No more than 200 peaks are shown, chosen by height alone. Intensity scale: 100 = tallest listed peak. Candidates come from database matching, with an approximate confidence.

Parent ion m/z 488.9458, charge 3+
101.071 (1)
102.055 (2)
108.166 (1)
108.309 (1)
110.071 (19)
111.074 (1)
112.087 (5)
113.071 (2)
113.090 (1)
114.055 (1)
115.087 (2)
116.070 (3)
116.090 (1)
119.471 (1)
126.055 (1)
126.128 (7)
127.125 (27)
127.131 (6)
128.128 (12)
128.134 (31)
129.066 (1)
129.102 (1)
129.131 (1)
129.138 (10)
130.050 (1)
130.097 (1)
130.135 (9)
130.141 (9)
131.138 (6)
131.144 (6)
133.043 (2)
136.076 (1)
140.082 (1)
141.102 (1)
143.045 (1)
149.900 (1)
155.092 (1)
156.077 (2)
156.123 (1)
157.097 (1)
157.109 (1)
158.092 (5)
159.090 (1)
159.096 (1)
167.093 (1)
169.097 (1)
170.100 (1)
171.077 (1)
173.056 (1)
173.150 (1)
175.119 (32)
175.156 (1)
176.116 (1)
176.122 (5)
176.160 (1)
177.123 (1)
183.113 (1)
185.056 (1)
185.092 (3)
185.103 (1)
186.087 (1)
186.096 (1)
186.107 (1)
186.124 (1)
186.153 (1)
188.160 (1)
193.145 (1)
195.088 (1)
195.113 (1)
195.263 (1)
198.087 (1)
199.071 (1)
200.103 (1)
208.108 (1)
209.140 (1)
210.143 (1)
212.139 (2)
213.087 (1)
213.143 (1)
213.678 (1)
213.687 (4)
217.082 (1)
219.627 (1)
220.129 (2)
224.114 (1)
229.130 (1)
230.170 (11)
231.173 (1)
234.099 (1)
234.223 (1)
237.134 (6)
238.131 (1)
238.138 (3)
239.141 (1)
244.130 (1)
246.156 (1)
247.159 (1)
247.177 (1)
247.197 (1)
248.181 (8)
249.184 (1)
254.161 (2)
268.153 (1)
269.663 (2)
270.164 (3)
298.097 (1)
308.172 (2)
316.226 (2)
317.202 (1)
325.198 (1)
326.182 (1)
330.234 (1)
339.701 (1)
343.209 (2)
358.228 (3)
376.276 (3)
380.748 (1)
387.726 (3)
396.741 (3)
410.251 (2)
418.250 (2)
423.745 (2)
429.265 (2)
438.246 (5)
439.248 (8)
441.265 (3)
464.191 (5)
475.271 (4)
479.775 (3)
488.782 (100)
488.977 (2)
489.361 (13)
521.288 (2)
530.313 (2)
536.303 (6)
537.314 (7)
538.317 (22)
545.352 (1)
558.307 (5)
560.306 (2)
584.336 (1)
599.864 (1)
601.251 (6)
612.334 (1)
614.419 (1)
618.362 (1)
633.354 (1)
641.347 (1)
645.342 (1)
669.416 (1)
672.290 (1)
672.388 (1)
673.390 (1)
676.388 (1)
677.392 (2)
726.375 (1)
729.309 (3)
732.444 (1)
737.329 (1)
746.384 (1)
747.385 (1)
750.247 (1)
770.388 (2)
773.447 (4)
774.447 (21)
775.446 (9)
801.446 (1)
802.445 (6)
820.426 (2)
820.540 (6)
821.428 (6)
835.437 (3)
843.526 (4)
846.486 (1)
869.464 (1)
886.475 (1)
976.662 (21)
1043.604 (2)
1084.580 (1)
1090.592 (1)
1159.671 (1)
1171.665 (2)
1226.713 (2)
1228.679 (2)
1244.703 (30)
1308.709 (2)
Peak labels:
Imm-Q	101.071
Imm-E	102.055
Imm-R-NH3	112.087
Imm-R-NH3 isotope	113.090
reporter	126.128
reporter	127.125
reporter	127.131
reporter	128.128
reporter	128.134
reporter	129.131
reporter	129.138
reporter	130.135
reporter	130.141
reporter	131.138
reporter	131.144
y(1)-H2O	157.109
y(1)-NH3	158.092
y(1)-NH3 isotope	159.096
y(1)	175.119
y(1) isotope	176.122
y(1) 2nd isotope	177.123
cleaved tag	230.170
cleaved tag isotope	231.173
y(3)^2+	316.226
a(1)	330.234
b(1)	358.228
y(4)^2+	380.748
b(2)	429.265
a(3)	530.313
b(3)	558.307
y(3)-NH3	614.419
b(4)-CH4SO	641.347
b(5)-CH4SO	770.388
y(5)-CH4SO	843.526
y(7)-CH4SO	1043.604
b(7)-CH4SO	1226.713
Sequence: [TMT6plex]-QAEM[Oxidation]EVK[TMT6plex]R [90%]
PTMs: a TMT 6/10/11-plex tag on the N-terminus, oxidation on M4 and a TMT 6/10/11-plex tag on K7 | Calculated mass: 1463.8172 Da | Matched intensity: 33% | Bond coverage: 6 of 7 | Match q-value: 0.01 | Taxon: Homo sapiens

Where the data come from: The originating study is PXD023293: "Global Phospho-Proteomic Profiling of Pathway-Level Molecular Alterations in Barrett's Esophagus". Sample species: Homo sapiens. Digested with trypsin. Instrument = Q Exactive HF-X. Fragment m/z values are singly charged equivalents where a charge could be assigned, and as recorded otherwise.